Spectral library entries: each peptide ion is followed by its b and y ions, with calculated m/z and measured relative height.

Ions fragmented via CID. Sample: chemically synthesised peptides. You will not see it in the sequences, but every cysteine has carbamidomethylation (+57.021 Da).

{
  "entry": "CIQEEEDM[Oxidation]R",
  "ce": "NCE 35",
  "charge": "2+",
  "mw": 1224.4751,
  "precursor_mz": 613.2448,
  "peak_mz": [175.119, 274.122, 322.154, 402.181, 437.181, 476.687, 531.223, 533.229, 566.224, 660.266, 695.266, 789.308, 824.309, 904.335, 952.368, 1051.371],
  "y": [0.010, 0.350, 0.270, 0.280, 0.180, 0.070, 0.180, 0.040, 0.360, 0.150, 0.400, 0.110, 0.720, 0.180, 1.000, 0.050],
  "label": ["y1", "b2", "y2", "b3", "y3", "y7²⁺", "b4", "y8²⁺", "y4", "b5", "y5", "b6", "y6", "b7", "y7", "b8"]
}

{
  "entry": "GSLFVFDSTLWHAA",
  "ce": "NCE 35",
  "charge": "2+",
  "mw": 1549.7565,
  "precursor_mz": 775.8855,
  "peak_mz": [298.151, 405.213, 450.714, 484.230, 504.282, 573.783, 597.314, 647.317, 651.350, 695.843, 698.362, 703.859, 731.362, 747.375, 766.377, 785.394, 853.409, 900.421, 954.457, 1047.489, 1067.541, 1146.558, 1253.620, 1293.626, 1390.679],
  "y": [0.222, 0.139, 0.056, 0.556, 0.361, 0.111, 0.611, 0.111, 0.278, 1.000, 0.361, 0.472, 0.694, 0.250, 0.306, 0.278, 0.111, 0.500, 0.278, 1.000, 0.250, 0.389, 0.333, 0.111, 0.111],
  "label": ["y3", "b4", "y8²⁺", "y4", "b5", "y10²⁺", "y5", "y11²⁺", "b6", "b12²⁺", "y6", "y12²⁺", "b13²⁺", "y13²⁺", "b7", "y7", "b8", "y8", "b9", "y9", "b10", "y10", "b11", "y11", "b12"]
}

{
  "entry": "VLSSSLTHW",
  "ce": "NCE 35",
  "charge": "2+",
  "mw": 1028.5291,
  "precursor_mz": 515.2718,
  "peak_mz": [205.097, 213.160, 300.192, 342.156, 387.224, 409.196, 413.227, 443.204, 465.738, 474.256, 556.288, 587.340, 643.320, 688.388, 730.352, 817.384, 825.446, 930.468],
  "y": [0.200, 0.300, 0.050, 0.040, 0.010, 0.020, 0.020, 0.100, 0.060, 0.050, 0.070, 0.040, 0.090, 0.010, 0.090, 1.000, 0.280, 0.040],
  "label": ["y1", "b2", "b3", "y2", "b4", "y7²⁺", "b8²⁺", "y3", "y8²⁺", "b5", "y4", "b6", "y5", "b7", "y6", "y7", "b8", "y8"]
}

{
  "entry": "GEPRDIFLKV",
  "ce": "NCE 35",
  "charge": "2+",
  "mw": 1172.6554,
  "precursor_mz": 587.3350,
  "peak_mz": [187.071, 246.181, 359.265, 408.206, 440.225, 464.748, 494.303, 506.334, 528.795, 555.252, 558.824, 619.418, 668.336, 815.405, 928.489, 987.599, 1056.584],
  "y": [0.020, 0.190, 0.060, 0.020, 0.020, 0.050, 0.980, 0.050, 0.100, 0.160, 0.180, 0.080, 0.080, 0.240, 1.000, 0.030, 0.030],
  "label": ["b2", "y2", "y3", "b7²⁺", "b4", "b8²⁺", "y8²⁺", "y4", "b9²⁺", "b5", "y9²⁺", "y5", "b6", "b7", "b8", "y8", "b9"]
}

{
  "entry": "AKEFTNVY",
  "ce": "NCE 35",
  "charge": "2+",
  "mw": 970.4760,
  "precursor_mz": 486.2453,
  "peak_mz": [182.081, 200.139, 281.150, 329.182, 395.193, 450.727, 476.250, 496.240, 577.298, 643.309, 691.341, 772.351, 790.409],
  "y": [0.500, 0.060, 0.180, 0.030, 0.250, 0.010, 0.360, 0.140, 0.130, 0.080, 0.140, 0.120, 1.000],
  "label": ["y1", "b2", "y2", "b3", "y3", "y7²⁺", "b4", "y4", "b5", "y5", "b6", "y6", "b7"]
}

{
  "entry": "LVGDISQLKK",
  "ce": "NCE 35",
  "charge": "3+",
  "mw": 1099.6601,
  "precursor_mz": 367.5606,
  "peak_mz": [213.160, 358.737, 385.208, 444.761, 494.295],
  "y": [0.100, 0.080, 0.010, 1.000, 0.140],
  "label": ["b2", "y6²⁺", "b4", "y8²⁺", "y9²⁺"]
}

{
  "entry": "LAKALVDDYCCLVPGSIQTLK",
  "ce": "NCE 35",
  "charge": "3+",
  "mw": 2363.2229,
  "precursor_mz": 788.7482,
  "peak_mz": [313.223, 413.737, 422.250, 471.785, 497.345, 596.413, 655.299, 689.419, 711.440, 746.441, 761.376, 826.467, 827.402, 843.493, 942.562, 989.530, 1055.646, 1109.566, 1309.592, 1422.676, 1521.744],
  "y": [0.010, 0.010, 0.190, 0.020, 0.020, 0.050, 0.050, 0.030, 0.110, 0.030, 0.650, 0.020, 0.010, 1.000, 0.070, 0.010, 0.010, 0.030, 0.010, 0.020, 0.050],
  "label": ["b3", "b8²⁺", "y8²⁺", "y9²⁺", "b5", "b6", "b11²⁺", "y6", "b7", "y7", "b13²⁺", "b8", "y14²⁺", "y8", "y9", "b9", "y10", "b20²⁺", "b11", "b12", "b13"]
}

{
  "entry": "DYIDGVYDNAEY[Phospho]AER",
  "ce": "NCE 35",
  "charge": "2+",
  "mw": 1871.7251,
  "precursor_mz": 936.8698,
  "peak_mz": [279.098, 304.162, 375.199, 392.182, 507.209, 564.230, 605.724, 618.228, 655.258, 663.298, 683.769, 741.283, 747.271, 797.825, 818.308, 826.362, 879.356, 1047.378, 1055.432, 1126.469, 1210.441, 1255.511, 1309.510, 1366.531, 1481.558, 1498.541, 1569.578, 1698.621],
  "y": [0.030, 0.020, 0.050, 0.030, 0.060, 0.040, 0.030, 0.120, 0.030, 0.260, 0.020, 0.090, 0.110, 0.250, 0.070, 0.140, 0.070, 0.360, 0.040, 0.060, 1.000, 0.030, 0.050, 0.200, 0.170, 0.060, 0.020, 0.020],
  "label": ["b2", "y2", "y3", "b3", "b4", "b5", "y9²⁺", "y4", "y10²⁺", "b6", "y11²⁺", "y12²⁺", "y5", "y13²⁺", "y6", "b7", "y14²⁺", "y8", "b9", "b10", "y9", "b11", "y10", "y11", "y12", "b12", "b13", "b14"]
}

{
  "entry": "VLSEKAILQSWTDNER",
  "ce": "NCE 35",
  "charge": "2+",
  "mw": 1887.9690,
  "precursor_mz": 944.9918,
  "peak_mz": [300.192, 418.204, 429.234, 491.800, 533.231, 557.329, 628.366, 634.279, 666.831, 678.880, 730.878, 736.393, 741.451, 793.415, 795.400, 820.358, 838.916, 854.535, 857.936, 895.458, 907.390, 982.593, 1035.449, 1069.625, 1148.533, 1255.704, 1261.617, 1332.654, 1356.752, 1460.749, 1471.779, 1585.822, 1589.792, 1676.824, 1714.865],
  "y": [0.024, 0.214, 0.036, 0.012, 0.083, 0.143, 0.226, 0.143, 0.024, 0.024, 0.190, 0.012, 0.369, 0.048, 0.167, 0.405, 0.250, 0.345, 0.107, 0.095, 0.810, 0.179, 0.548, 0.095, 1.000, 0.107, 0.548, 0.690, 0.048, 0.071, 0.214, 0.024, 0.012, 0.012, 0.107],
  "label": ["b3", "y3", "b4", "b9²⁺", "y4", "b5", "b6", "y5", "y11²⁺", "b12²⁺", "y12²⁺", "b13²⁺", "b7", "b14²⁺", "y13²⁺", "y6", "y14²⁺", "b8", "b15²⁺", "y15²⁺", "y7", "b9", "y8", "b10", "y9", "b11", "y10", "y11", "b12", "y12", "b13", "b14", "y13", "y14", "b15"]
}

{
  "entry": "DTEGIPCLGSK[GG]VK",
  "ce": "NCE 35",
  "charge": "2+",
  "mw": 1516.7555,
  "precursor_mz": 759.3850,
  "peak_mz": [403.146, 488.319, 501.774, 516.230, 558.316, 586.826, 632.373, 651.348, 701.872, 745.457, 886.398, 905.487, 1002.540, 1172.646, 1371.657],
  "y": [0.080, 0.100, 0.110, 0.140, 0.010, 0.020, 0.050, 0.020, 0.040, 0.020, 0.020, 0.020, 1.000, 0.020, 0.020],
  "label": ["b4", "y3", "y8²⁺", "b5", "y9²⁺", "y10²⁺", "y5", "y11²⁺", "y12²⁺", "y6", "b8", "y7", "y8", "y10", "b12"]
}

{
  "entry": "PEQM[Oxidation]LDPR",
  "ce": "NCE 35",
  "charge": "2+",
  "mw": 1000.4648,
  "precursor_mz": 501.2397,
  "peak_mz": [175.119, 227.103, 272.172, 355.161, 387.199, 388.192, 615.281, 647.318, 730.308, 775.377, 904.419],
  "y": [0.080, 0.050, 0.980, 0.050, 0.040, 0.030, 0.050, 0.040, 1.000, 0.110, 0.010],
  "label": ["y1", "b2", "y2", "b3", "y3", "y6²⁺", "b5", "y5", "b6", "y6", "y7"]
}

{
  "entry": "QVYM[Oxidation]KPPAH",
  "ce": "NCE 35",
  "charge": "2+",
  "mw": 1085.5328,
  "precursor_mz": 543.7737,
  "peak_mz": [228.134, 421.219, 430.720, 466.239, 859.413, 860.433, 931.471],
  "y": [0.200, 0.600, 0.600, 0.400, 1.000, 0.400, 0.400],
  "label": ["b2", "y4", "b7²⁺", "b8²⁺", "y7", "b7", "b8"]
}